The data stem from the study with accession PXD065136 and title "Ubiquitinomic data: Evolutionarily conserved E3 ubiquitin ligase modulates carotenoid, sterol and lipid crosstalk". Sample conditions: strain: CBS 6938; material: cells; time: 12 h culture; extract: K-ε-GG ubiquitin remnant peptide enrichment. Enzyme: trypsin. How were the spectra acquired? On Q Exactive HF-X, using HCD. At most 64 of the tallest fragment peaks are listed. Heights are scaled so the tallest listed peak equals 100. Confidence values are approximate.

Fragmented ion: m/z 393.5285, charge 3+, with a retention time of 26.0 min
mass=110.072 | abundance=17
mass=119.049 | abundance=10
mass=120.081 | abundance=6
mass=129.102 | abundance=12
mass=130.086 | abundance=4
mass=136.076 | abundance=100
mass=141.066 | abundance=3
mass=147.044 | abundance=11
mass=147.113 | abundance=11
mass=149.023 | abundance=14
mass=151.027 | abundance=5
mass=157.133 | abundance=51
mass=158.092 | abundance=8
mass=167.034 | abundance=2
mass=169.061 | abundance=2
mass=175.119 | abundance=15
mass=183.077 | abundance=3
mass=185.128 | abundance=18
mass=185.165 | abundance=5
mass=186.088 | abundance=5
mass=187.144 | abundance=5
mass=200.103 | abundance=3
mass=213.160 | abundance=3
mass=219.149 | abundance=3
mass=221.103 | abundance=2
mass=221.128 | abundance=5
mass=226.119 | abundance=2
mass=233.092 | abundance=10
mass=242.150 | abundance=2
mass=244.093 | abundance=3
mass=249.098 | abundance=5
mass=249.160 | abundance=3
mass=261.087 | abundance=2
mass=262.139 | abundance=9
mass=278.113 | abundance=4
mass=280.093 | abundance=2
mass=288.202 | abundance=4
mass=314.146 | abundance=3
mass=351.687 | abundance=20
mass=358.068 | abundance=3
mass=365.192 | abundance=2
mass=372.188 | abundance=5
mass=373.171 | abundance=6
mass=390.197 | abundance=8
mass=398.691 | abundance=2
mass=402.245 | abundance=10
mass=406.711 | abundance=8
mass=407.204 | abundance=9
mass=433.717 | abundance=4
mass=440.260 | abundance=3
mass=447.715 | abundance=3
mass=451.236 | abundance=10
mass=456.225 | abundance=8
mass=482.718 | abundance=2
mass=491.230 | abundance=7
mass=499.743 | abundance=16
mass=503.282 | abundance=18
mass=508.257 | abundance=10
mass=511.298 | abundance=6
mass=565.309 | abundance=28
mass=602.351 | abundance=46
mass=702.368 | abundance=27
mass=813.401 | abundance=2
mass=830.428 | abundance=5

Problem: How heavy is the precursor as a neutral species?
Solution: 1177.564 Da; that is (m/z − 1.00728) times 3.

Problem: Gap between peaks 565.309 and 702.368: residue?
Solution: Gap: 137.059 | Match: histidine (H) | Residue mass: 137.059

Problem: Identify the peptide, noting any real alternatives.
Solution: YNAQHYNLR
Confidence: 0.99

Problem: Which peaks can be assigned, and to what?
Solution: immonium H = 110.072, immonium Y = 136.076, y1-NH3+ = 158.092, y1+ = 175.119, internal-NA = 186.088, internal-AQ = 200.103, b2-NH3+ = 261.087, b2+ = 278.113, y2+ = 288.202, internal-NAQ = 314.146, y5++ = 351.687, y3+ = 402.245, y6-NH3++ = 407.204, y7++ = 451.236, y8-NH3++ = 499.743, y8++ = 508.257, y4+ = 565.309, y5+ = 702.368, y6-NH3+ = 813.401, y6+ = 830.428

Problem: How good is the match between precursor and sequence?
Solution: Since the calculated m/z is 393.5282, the error works out to +0.7 ppm.

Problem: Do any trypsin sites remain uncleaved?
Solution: None present.

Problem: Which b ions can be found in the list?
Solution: b2.